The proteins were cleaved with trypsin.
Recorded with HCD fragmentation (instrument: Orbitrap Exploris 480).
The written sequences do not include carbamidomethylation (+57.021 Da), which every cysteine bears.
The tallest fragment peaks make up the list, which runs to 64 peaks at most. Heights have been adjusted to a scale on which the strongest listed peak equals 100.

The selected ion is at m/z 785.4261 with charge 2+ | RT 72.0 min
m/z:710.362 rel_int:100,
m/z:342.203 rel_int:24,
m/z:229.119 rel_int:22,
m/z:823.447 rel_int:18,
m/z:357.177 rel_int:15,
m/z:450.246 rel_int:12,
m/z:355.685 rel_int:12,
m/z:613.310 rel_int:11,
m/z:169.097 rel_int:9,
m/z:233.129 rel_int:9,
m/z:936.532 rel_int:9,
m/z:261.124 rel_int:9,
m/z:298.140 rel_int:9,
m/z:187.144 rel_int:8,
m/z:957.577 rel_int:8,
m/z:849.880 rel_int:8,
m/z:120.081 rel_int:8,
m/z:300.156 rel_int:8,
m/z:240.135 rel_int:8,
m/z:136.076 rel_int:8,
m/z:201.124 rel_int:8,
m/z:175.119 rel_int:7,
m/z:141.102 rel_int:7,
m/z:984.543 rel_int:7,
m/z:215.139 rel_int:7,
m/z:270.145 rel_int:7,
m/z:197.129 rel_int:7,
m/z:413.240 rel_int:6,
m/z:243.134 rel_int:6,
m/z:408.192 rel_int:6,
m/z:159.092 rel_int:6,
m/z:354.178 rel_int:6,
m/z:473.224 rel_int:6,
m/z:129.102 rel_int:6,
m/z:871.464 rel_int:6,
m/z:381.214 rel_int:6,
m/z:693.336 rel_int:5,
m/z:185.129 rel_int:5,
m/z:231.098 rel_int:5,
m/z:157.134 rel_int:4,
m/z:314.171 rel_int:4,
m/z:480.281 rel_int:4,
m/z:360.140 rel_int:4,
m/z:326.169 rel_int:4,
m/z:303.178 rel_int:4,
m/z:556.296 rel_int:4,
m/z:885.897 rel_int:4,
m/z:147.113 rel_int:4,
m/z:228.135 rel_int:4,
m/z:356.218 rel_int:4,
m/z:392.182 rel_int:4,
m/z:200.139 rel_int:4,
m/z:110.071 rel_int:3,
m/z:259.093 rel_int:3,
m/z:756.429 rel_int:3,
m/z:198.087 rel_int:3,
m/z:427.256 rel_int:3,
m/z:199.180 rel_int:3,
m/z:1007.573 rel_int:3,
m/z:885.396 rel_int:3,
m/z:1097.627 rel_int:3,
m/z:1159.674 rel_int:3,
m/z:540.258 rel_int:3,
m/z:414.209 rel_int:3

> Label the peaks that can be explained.
y1-H2O = 129.102 | Y immonium = 136.076 | y1 = 147.113 | a2 = 187.144 | b2-H2O = 197.129 | y2-H2O = 200.139 | y2-NH3 = 201.124 | b2 = 215.139 | b3-H2O = 326.169 | y3 = 381.214 | b4 = 473.224 | y4 = 480.281 | y6 = 756.429 | y7 = 871.464 | y8 = 984.543 | y9 = 1097.627

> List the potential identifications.
  ITEEIIDYIVYAK: very strong, 99%

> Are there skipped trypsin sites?
No missed cleavages.

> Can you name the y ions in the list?
y1, y3, y4, y6, y7, y8 and y9.

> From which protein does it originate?
Aminotransferase class I/II-fold pyridoxal phosphate-dependent enzyme (GQ588_01810, A0A857DE10), residues 449 to 461.